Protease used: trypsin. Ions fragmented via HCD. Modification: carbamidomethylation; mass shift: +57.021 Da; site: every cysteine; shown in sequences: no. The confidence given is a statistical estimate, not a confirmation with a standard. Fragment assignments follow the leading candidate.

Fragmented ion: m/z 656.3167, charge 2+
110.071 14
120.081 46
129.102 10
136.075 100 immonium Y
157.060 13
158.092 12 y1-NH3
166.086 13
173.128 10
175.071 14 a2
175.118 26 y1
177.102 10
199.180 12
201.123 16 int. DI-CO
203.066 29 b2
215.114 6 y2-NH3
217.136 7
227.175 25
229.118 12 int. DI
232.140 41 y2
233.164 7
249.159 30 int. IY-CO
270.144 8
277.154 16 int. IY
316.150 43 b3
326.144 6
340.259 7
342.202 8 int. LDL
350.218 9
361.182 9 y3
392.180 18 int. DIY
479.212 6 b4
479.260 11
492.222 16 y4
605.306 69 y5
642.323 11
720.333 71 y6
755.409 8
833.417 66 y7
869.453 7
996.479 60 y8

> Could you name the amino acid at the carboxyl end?
That is arginine (R).

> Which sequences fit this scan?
{"SDIYLDLMEGR": "99%"}

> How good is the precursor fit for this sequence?
Theoretical m/z 656.3161; mass error +0.9 ppm.